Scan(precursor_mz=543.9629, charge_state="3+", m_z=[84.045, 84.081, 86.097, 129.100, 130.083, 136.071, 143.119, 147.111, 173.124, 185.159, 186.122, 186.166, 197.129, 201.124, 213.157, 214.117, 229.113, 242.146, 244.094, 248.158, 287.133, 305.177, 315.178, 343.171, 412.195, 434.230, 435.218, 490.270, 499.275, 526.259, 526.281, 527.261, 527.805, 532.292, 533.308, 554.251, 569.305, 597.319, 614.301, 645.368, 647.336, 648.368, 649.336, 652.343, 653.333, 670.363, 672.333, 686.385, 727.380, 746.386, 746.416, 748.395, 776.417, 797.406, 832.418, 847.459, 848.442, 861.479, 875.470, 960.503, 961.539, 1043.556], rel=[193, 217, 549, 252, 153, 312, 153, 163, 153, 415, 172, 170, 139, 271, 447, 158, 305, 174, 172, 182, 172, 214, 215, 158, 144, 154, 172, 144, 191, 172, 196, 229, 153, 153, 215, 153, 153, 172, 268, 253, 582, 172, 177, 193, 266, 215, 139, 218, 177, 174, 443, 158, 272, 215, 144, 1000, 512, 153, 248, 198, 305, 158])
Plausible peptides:
* VLGGNQTLTVNVEGTK	99%
Modified residues: none
Formula: C69H120N20O25
Calculated mass: 1628.8733 Da
Precursor error: -4.0 ppm
Bond coverage: 11 of 15
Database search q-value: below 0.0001
From protein: Nucleoporin p54 (NUP54, Q7Z3B4)
Protein positions: 216-231
Stretches of unproven order: V1-L2, N5-Q6, N11-V12
Ions assigned:
y8: 847.459
y6: 647.336
imm L/I: 86.097
b2: 213.157
y7: 746.416
b7-NH3: 653.333
imm K-NH3: 84.081
b7: 670.363
y3: 305.177
imm E-H2O: 84.045
y12 2+: 652.343
y2: 248.158
y1: 147.111
y10-H2O: 1043.556
y4: 434.230
b6: 569.305
y13-NH3 2+: 672.333

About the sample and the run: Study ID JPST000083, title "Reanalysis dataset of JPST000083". The sample derives from Homo sapiens. Deep proteome profiling of a human induced pluripotent stem cell line by single-shot LC-MS/MS on a two-meter monolithic silica C18 capillary column without prefractionation. there are no experimental groups. Cleaved with trypsin. MS instrument: TripleTOF 5600.